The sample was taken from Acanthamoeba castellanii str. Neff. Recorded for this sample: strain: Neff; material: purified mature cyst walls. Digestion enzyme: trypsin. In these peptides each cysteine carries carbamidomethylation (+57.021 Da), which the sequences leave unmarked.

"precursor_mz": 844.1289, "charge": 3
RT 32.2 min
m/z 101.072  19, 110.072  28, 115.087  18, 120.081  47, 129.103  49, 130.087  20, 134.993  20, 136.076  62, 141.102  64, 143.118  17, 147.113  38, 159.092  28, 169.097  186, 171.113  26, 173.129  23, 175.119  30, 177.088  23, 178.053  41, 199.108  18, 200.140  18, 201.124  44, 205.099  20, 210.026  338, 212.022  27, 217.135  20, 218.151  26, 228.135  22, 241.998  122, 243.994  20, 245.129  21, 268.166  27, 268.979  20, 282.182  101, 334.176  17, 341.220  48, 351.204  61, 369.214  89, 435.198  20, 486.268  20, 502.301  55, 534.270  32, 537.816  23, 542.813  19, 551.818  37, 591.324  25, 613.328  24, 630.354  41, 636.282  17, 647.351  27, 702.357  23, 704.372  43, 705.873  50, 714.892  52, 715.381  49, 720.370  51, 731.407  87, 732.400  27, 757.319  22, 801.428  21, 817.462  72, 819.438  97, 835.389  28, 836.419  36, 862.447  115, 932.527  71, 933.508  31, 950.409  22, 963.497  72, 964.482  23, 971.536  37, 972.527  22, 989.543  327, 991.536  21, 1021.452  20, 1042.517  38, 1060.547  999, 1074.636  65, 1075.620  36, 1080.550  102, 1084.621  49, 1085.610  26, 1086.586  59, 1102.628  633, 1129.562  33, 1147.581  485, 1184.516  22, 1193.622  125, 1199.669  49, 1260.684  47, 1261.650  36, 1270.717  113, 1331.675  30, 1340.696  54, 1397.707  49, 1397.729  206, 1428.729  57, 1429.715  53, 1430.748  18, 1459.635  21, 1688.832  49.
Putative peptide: ATLPAHEVLGLPALSPTMTQGNLAK
Certainty: confident
Chemical formula: C112H188N30O34S; Precursor error: +0.9 ppm; Bonds covered: 16 of 24; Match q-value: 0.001; Protein match: Acetyltransferase component of pyruvate dehydrogenase complex (ACA1_142390, L8HCS5); Neutral mass: 2529.365 Da
Assigned peaks:
147.113: y1
218.151: y2
502.301: y5
630.354: y6
731.407: y7
862.447: y8
963.497: y9
1060.547: y10
1147.581: y11
591.324: b6
720.370: b7
819.438: b8
932.527: b9
989.543: b10
1102.628: b11
551.818: b11²⁺
1270.717: b13
129.103: y1-H2O
130.087: y1-NH3
200.140: y2-H2O
201.124: y2-NH3
613.328: y6-NH3
1129.562: y11-H2O
705.873: y14-H2O²⁺
268.166: b3-H2O
702.357: b7-H2O
801.428: b8-H2O
971.536: b10-H2O
486.268: b10-H2O²⁺
1084.621: b11-H2O
542.813: b11-H2O²⁺
1074.636: a11
141.102: PA-CO internal
143.118: LG-CO internal
169.097: PA internal
171.113: LG internal
199.108: PT internal
228.135: NL internal
282.182: LPA internal
369.214: PALS internal
435.198: PAHE internal
534.270: PAHEV internal
647.351: PAHEVL internal
101.072: imm(Q)
110.072: imm(H)